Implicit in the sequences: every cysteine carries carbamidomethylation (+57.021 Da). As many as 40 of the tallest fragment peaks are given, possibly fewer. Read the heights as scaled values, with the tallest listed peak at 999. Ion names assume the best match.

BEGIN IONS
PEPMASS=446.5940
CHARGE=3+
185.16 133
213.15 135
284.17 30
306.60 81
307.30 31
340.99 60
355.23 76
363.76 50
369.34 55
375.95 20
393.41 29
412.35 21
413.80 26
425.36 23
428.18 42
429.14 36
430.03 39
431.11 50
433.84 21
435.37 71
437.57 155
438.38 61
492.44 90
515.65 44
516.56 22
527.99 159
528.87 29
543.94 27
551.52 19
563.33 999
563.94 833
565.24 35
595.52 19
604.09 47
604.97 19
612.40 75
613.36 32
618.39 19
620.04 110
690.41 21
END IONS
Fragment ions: 563.33 -> y11^2; 527.99 -> y10^2; 213.15 -> b2; 185.16 -> a2; 620.04 -> y12^2; 492.44 -> y9^2; 355.23 -> b4; 284.17 -> b3
Call: VLAAVFGPHAVTR
Posterior probability: 0.99
Modified residues: none | Calculated monoisotopic mass: 1336.7616 Da | Error: -1.0 ppm | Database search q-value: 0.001 | Protein match: Uncharacterized protein (CHLRE_06g284500v5, A8J275) | Position in protein: 45-57 | Protein's organism: Chlamydomonas reinhardtii

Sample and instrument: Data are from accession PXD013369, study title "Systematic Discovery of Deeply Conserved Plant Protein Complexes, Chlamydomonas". The sample material stems from Chlamydomonas reinhardtii. Sample conditions: run type: fraction series; strain: UTEX 2337 (cell wall-less); material: whole cells; extract: nuclear extract (CelLytic PN kit); method: size exclusion fractionation (BioSep-SEC-s4000), Orbitrap Fusion; fraction: 27. Digestion: trypsin. MS2 resolution: low (0.5 m/z tolerance).